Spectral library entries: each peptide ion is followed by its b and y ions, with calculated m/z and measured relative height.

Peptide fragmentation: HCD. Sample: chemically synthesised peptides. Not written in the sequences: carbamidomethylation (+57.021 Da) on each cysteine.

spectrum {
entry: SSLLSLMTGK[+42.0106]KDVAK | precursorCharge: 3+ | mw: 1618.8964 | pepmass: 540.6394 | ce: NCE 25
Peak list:
147.113   2 "y1",
175.071   13 "b2",
218.150   1 "y2",
288.155   10 "b3",
317.218   2 "y3",
401.239   3 "b4",
444.761   2 "y8^2",
510.281   8 "y9^2",
566.823   11 "y10^2",
610.339   90 "y11^2",
666.881   100 "y12^2",
723.423   74 "y13^2",
766.939   12 "y14^2",
787.467   2 "y7",
888.515   3 "y8",
1019.555   2 "y9"
}

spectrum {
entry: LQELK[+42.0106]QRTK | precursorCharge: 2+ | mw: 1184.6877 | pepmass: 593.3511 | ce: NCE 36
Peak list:
147.113   4 "y1",
242.150   42 "b2",
248.160   4 "y2",
351.716   3 "y5^2",
371.193   21 "b3",
404.262   8 "y3",
408.259   5 "y6^2",
472.780   7 "y7^2",
484.277   2 "b4",
532.320   25 "y4",
536.809   11 "y8^2",
702.426   37 "y5",
815.510   42 "y6",
938.542   2 "b7",
944.552   100 "y7",
1072.611   9 "y8"
}

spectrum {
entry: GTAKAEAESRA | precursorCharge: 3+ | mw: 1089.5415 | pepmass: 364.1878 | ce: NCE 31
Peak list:
159.076   17 "b2",
333.188   62 "y3",
429.246   4 "b5",
431.225   26 "y8^2",
462.231   52 "y4",
466.743   18 "y9^2",
533.268   52 "y5",
558.288   7 "b6",
629.325   4 "b7",
662.310   48 "y6",
733.348   100 "y7",
861.442   3 "y8"
}

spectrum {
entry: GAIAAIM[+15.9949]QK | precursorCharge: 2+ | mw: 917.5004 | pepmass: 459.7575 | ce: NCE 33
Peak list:
129.066   12 "b2",
147.113   7 "y1",
242.150   52 "b3",
275.171   27 "y2",
313.187   13 "b4",
384.224   5 "b5",
395.728   1 "y7^2",
422.207   59 "y3",
535.291   39 "y4",
606.328   71 "y5",
677.365   100 "y6",
790.449   7 "y7"
}

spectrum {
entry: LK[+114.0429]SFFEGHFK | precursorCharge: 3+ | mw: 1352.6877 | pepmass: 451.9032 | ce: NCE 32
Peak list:
147.113   23 "y1",
216.124   4 "y3^2",
244.634   15 "y4^2",
294.181   45 "y2",
309.156   3 "y5^2",
356.229   15 "b2",
382.690   15 "y6^2",
431.240   21 "y3",
443.261   15 "b3",
456.224   5 "y7^2",
488.262   82 "y4",
499.740   6 "y8^2",
590.330   23 "b4",
617.304   100 "y5",
620.809   6 "y9^2",
737.398   9 "b5",
764.373   84 "y6",
911.441   21 "y7",
998.473   33 "y8"
}

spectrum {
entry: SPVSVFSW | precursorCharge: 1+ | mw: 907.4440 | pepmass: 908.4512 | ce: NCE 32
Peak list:
185.092   26 "b2",
205.097   33 "y1",
284.160   100 "b3",
292.129   43 "y2",
371.193   97 "b4",
439.198   19 "y3",
470.261   48 "b5",
617.329   19 "b6"
}

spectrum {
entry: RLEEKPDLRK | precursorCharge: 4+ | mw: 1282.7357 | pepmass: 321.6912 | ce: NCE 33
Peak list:
147.113   22 "y1",
208.653   44 "y3^2",
266.166   7 "y4^2",
270.192   92 "b2",
303.214   42 "y2",
314.692   20 "y5^2",
399.235   42 "b3",
416.298   100 "y3",
528.278   30 "b4",
531.325   69 "y4",
628.378   37 "y5"
}

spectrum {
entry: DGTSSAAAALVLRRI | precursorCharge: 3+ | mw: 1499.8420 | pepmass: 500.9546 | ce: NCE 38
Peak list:
132.102   6 "y1",
173.056   18 "b2",
274.103   10 "b3",
288.203   5 "y2",
328.732   2 "y5^2",
385.274   3 "y6^2",
420.793   6 "y7^2",
444.304   1 "y3",
456.311   22 "y8^2",
491.830   56 "y9^2",
527.348   63 "y10^2",
557.388   1 "y4",
570.864   100 "y11^2",
614.380   99 "y12^2",
656.457   2 "y5",
664.904   14 "y13^2",
693.415   2 "y14^2",
769.541   2 "y6",
840.578   3 "y7",
911.615   2 "y8",
982.652   1 "y9"
}

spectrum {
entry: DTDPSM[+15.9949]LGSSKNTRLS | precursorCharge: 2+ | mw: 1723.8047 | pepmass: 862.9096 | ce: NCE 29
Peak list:
217.082   3 "b2",
332.109   2 "b3",
375.235   1 "y3",
476.283   5 "y4",
516.194   2 "b5",
590.326   7 "y5",
605.316   3 "y11^2",
648.832   2 "y12^2",
663.229   4 "b6",
697.359   100 "y13^2",
718.421   2 "y6",
753.846   4 "b14^2",
754.872   11 "y14^2",
776.313   4 "b7",
805.396   12 "y15^2",
810.388   4 "b15^2",
892.485   6 "y8",
949.506   30 "y9",
1062.590   11 "y10",
1209.626   2 "y11",
1296.658   2 "y12"
}

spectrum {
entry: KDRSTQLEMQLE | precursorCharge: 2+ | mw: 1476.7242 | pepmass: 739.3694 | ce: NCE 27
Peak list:
148.060   13 "y1",
244.129   3 "b2",
261.145   24 "y2",
358.688   1 "b6^2",
389.203   8 "y3",
400.230   2 "b3",
415.230   3 "b7^2",
479.751   18 "b8^2",
520.244   7 "y4",
545.271   24 "b9^2",
588.310   2 "b5",
609.301   100 "b10^2",
649.286   2 "y5",
665.843   65 "b11^2",
716.369   11 "b6",
762.370   2 "y6",
829.453   18 "b7",
958.495   33 "b8",
1089.536   25 "b9",
1217.594   19 "b10",
1234.610   3 "y10",
1330.678   1 "b11",
1349.637   2 "y11"
}

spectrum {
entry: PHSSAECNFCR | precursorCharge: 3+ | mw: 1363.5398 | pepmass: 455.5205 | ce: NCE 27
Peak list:
175.119   69 "y1",
205.095   3 "b4^2",
235.119   38 "b2",
240.614   5 "b5^2",
241.613   11 "y3^2",
298.634   4 "y4^2",
305.135   21 "b6^2",
322.151   6 "b3",
335.150   65 "y2",
378.649   20 "y5^2",
385.150   8 "b7^2",
409.183   26 "b4",
442.172   3 "b8^2",
480.220   64 "b5",
482.218   95 "y3",
515.706   2 "b9^2",
522.205   3 "y8^2",
596.261   100 "y4",
609.263   56 "b6",
756.292   34 "y5",
769.293   9 "b7",
883.336   7 "b8",
885.334   3 "y6"
}

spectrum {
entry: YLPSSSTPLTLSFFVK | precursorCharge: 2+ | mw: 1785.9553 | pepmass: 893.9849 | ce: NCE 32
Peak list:
147.113   12 "y1",
246.181   11 "y2",
277.155   19 "b2",
393.250   12 "y3",
526.313   9 "y9^2",
540.318   12 "y4",
576.837   2 "y10^2",
627.350   23 "y5",
635.304   1 "b6",
740.434   13 "y6",
755.911   25 "y14^2",
812.453   3 "y15^2",
841.482   16 "y7",
954.566   5 "y8",
1051.619   100 "y9",
1152.666   14 "y10",
1239.698   12 "y11",
1247.652   1 "b12",
1326.730   17 "y12",
1413.762   17 "y13",
1510.815   18 "y14"
}

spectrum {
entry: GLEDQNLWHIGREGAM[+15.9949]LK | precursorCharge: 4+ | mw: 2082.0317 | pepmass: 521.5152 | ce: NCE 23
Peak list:
171.113   18 "b2",
438.564   3 "y11^3",
439.232   4 "y8^2",
495.774   2 "y9^2",
514.273   5 "y13^3",
556.959   7 "y14^3",
564.303   8 "y10^2",
595.302   36 "y15^3",
632.309   48 "b11^2",
638.316   100 "y16^3",
657.343   9 "y11^2",
713.885   1 "y12^2",
770.906   5 "y13^2"
}